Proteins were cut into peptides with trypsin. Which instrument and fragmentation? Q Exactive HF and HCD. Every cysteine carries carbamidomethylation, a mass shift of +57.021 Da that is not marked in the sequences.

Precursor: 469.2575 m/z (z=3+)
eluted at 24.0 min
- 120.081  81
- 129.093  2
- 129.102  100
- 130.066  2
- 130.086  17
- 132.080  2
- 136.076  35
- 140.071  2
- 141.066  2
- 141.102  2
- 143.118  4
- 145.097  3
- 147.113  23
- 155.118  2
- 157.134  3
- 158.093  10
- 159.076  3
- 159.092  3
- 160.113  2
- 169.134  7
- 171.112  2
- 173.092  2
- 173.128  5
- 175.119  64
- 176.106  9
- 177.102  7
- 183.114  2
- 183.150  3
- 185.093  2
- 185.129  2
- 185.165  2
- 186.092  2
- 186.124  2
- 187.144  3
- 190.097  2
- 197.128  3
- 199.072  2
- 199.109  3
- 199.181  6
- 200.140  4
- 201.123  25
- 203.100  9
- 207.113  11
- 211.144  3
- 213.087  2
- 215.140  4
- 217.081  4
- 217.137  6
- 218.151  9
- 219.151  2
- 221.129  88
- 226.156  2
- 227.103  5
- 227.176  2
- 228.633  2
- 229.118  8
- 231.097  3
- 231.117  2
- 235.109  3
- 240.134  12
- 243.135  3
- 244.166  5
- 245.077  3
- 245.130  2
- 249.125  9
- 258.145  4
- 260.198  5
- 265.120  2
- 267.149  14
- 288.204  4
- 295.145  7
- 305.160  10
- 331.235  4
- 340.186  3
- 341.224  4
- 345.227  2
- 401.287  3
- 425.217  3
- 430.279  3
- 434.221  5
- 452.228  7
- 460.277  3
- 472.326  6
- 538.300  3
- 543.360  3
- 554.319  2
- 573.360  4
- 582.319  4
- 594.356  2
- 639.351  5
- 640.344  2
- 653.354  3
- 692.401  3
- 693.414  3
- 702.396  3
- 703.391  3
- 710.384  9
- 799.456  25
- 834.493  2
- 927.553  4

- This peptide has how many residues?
  Its length is 12 residues.

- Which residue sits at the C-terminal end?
  Lysine (K)

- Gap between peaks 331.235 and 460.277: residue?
  Taking the difference yields 129.042, in agreement with glutamate (E), residue mass 129.043.

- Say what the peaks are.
  120.081 immonium F, 129.102 y1-H2O, 130.086 y1-NH3, 147.113 y1, 200.140 y2-H2O, 201.123 y2-NH3, 218.151 y2, 221.129 a2, 249.125 b2, 331.235 y3, 340.186 internal-PEL, 460.277 y4, 573.360 y5, 653.354 internal-PELELA, 799.456 y7, 927.553 y8

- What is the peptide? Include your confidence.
  TFTEKPELELAK (confident)

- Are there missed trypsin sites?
  Zero.

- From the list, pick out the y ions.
  y1, y2, y3, y4, y5, y7 and y8.

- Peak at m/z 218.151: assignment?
  At m/z 218.151 the ion is y2, which denotes the last 2 residues (AK), charge 1+.

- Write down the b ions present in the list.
  b2.